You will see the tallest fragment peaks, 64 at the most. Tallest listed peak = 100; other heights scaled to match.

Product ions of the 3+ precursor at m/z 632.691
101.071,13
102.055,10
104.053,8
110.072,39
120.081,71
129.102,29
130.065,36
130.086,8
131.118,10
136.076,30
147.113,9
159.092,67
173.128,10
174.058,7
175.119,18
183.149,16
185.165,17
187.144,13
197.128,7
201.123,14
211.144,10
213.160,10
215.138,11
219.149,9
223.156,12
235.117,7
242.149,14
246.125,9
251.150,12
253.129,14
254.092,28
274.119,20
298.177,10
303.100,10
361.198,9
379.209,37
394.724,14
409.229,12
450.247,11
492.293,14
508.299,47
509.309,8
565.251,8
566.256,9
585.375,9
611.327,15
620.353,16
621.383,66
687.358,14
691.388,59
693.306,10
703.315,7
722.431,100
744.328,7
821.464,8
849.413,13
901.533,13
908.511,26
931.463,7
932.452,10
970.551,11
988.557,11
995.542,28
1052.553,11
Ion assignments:
253.129 → y_2
409.229 → y_3
508.299 → y_4
621.383 → y_5
722.431 → y_6
908.511 → y_7
995.542 → y_8
242.149 → b_2
379.209 → b_3
492.293 → b_4
620.353 → b_5
691.388 → b_6
394.724 → b_7^2+
901.533 → b_8
988.557 → b_9
235.117 → y_2-18
361.198 → b_3-18
970.551 → b_9-18
173.128 → internal LS-28
183.149 → internal PL-28
185.165 → internal LV-28
187.144 → internal TL-28
197.128 → internal TL-18
201.123 → internal LS
211.144 → internal PL
213.160 → internal LV
215.138 → internal TL
223.156 → internal HI-28
246.125 → internal SW-28
251.150 → internal HI
274.119 → internal SW
298.177 → internal PLS
450.247 → internal HIQA
101.071 → immonium Q
110.072 → immonium H
159.092 → immonium W
Peptide: LQHIQAPLSWTLVRPH 99%
Modifications: none
Intensity explained: 66%
Protein: Methyltransferase like 7A1 (Tmt1a, Q8C6B0)
Location: 222-237
Protein's organism: Mus musculus
Observed mass: 1895.051 Da
Cleavage: one end was not made by the enzyme
Order not shown by the fragments: L1-Q2, P15-H16

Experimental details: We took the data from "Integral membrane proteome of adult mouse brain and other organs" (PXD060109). The sample was obtained from Mus musculus. The proteins had been digested by trypsin.